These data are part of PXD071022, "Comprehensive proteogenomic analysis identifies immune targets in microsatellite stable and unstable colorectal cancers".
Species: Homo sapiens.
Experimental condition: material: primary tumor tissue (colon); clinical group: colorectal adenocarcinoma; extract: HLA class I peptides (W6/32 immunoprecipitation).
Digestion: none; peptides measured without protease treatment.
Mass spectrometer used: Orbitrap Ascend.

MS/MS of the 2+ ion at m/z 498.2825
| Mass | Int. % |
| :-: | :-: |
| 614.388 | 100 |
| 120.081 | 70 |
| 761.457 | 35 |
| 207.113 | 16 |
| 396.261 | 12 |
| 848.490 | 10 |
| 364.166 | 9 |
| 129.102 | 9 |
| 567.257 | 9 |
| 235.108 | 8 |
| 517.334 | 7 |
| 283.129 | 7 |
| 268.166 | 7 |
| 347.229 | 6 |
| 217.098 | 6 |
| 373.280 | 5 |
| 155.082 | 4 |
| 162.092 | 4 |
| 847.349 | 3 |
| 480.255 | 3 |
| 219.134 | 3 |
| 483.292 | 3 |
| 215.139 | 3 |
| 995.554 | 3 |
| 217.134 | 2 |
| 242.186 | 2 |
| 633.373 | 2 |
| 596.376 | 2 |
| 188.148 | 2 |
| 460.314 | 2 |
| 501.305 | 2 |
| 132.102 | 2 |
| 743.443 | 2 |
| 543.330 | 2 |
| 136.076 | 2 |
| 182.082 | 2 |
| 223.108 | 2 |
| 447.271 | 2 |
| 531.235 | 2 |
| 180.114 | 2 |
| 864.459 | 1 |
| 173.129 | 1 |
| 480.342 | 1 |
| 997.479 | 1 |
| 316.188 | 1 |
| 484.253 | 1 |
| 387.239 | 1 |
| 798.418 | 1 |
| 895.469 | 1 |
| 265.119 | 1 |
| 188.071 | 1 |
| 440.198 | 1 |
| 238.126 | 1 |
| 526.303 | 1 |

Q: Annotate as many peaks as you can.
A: y1 at 132.102, y2 at 219.134, y3 at 347.229, y4 at 460.314, y5 at 517.334, y6 at 614.388, y7 at 761.457, y8 at 848.490, b2 at 235.108, b8 at 864.459, y6-18 at 596.376, y7-18 at 743.443, b2-18 at 217.098, b3-18 at 364.166, a2 at 207.113, prec at 995.554, internal-PG at 155.082, internal-LK at 242.186, internal-PGL at 268.166, internal-PGLK at 396.261, internal-PGLKS at 483.292, imm F at 120.081

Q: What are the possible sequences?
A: FSFPGLKSL
Confidence in the match: near certain

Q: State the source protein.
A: Integrin alpha-X (ITGAX, P20702), residues 785 to 793.

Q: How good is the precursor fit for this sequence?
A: The calculated m/z comes out at 498.2817, for an error of +1.7 ppm.

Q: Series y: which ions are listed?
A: y1, y2, y3, y4, y5, y6, y7 and y8.

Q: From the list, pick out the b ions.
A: b2 and b8.